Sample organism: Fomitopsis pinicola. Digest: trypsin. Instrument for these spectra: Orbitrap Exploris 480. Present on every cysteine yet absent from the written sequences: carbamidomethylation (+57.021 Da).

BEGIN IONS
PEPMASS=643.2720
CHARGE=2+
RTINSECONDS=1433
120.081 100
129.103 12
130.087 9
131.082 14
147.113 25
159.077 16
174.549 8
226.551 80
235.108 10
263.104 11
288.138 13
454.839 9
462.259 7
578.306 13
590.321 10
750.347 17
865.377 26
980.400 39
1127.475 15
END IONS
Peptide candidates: {"GTFDDCQDTVK": "confident"}
Modified residues: only the fixed ones
Monoisotopic mass: 1284.5292 Da
Bond coverage: 7 of 10
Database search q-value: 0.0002
Neutral mass: 1284.529 Da
Order not fixed by the main ion series: G1-T2, D8-V10
Peaks accounted for: [(120.08, "immonium F"), (980.40, "y8"), (865.38, "y7"), (147.11, "y1"), (750.35, "y6"), (159.08, "b2"), (1127.48, "y9"), (131.08, "a2"), (288.14, "b3-H2O"), (129.10, "y1-H2O"), (263.10, "internal FD"), (235.11, "internal FD-CO"), (590.32, "y5"), (130.09, "y1-NH3"), (462.26, "y4")]